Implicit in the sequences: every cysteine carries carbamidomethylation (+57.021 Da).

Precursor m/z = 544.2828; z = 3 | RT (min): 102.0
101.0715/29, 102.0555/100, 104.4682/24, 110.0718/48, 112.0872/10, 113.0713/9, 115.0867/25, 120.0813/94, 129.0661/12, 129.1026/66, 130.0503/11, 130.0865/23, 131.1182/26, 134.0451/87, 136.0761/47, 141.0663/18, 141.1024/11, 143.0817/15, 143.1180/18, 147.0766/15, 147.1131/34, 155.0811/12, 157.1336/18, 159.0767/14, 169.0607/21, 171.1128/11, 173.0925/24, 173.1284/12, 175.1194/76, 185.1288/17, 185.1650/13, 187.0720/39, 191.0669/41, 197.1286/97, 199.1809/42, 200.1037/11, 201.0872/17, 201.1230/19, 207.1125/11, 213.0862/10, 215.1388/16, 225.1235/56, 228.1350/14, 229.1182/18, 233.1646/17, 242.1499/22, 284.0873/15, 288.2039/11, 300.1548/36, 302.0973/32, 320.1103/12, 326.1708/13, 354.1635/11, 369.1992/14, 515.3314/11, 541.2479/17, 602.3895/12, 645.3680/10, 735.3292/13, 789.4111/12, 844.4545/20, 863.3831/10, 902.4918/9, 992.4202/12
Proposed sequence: ILDALIEQGHGDGHR
Reliability: probable, 90%
PTMs: none; Elemental formula: C69H111N23O23; Calculated monoisotopic mass: 1629.8223 Da; Cleavages seen: 6 of 14; Source protein: FR47-like protein (L490_1766, A0ABR4RCE4); Location: 91-105; Neutral mass: 1629.827 Da; Order taken from the database: I1-I6, G9-H10, G11-D12, G13-H14
Marked peaks: {"imm(Q)": 101.0715, "imm(E)": 102.0555, "imm(H)": 110.0718, "imm(R-NH3)": 112.0872, "y1": 175.1194, "a2": 199.1809, "y3": 369.1992, "y5": 541.2479, "y7": 735.3292, "y8": 863.3831, "y9": 992.4202}

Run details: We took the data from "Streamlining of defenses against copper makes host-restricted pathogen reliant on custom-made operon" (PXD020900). The sample was obtained from Bordetella bronchiseptica. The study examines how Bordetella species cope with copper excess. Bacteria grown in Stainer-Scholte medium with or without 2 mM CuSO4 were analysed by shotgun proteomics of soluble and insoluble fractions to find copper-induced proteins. Sample details: material: cells; medium: Stainer-Scholte medium. Enzyme: trypsin. Measurements were performed with Q Exactive as the instrument.